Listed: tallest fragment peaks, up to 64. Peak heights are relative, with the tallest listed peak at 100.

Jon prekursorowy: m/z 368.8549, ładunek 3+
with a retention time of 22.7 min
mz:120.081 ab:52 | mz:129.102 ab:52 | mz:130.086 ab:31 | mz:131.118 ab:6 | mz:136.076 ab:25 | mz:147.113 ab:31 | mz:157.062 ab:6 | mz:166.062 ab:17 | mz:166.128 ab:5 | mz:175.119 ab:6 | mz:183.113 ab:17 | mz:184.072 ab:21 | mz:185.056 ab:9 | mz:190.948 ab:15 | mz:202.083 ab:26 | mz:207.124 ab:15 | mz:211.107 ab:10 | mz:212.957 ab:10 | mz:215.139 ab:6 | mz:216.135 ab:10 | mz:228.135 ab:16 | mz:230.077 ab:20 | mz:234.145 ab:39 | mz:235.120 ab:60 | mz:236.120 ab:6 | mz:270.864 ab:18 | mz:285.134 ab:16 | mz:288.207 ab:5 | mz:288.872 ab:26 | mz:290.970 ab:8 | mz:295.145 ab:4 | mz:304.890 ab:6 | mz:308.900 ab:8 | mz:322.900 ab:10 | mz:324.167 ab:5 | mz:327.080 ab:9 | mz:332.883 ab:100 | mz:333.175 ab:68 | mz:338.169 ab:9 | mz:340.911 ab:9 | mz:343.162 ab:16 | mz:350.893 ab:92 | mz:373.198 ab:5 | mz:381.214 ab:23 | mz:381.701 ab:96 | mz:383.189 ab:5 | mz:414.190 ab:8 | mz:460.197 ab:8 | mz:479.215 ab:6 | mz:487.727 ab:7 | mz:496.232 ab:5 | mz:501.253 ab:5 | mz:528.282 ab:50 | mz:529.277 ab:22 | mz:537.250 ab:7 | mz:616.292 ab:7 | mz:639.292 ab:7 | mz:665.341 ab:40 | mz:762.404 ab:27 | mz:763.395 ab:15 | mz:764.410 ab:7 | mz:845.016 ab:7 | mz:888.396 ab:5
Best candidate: LNDPHFFSK 99%
Theoretical neutral mass: 1103.5400 Da | Bonds covered: 8 of 8 | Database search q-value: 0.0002 | Observed mass: 1103.543 Da
Marked peaks: [(147.113, "y1"), (234.145, "y2"), (381.214, "y3"), (528.282, "y4"), (665.341, "y5"), (333.175, "y5(2+)"), (381.701, "y6(2+)"), (496.232, "y8(2+)"), (228.135, "b2"), (343.162, "b3"), (129.102, "y1-H2O"), (130.086, "y1-NH3"), (216.135, "y2-H2O"), (324.167, "y5-H2O(2+)"), (487.727, "y8-NH3(2+)"), (211.107, "b2-NH3"), (202.083, "int(ND-CO)"), (207.124, "int(PH-CO)"), (230.077, "int(ND)"), (235.120, "int(PH)"), (285.134, "int(HF)"), (295.145, "int(FF)"), (616.292, "int(PHFFS)"), (120.081, "Imm-F")]

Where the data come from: Conditions of this sample: organism: Plasmodium falciparum; strain: NF54; extract: streptavidin pull-down of biotinylated proteins; method: nanoLC-MS/MS Orbitrap Exploris 480 DDA positive mode. The digest was prepared with trypsin. Fragmentation | HCD.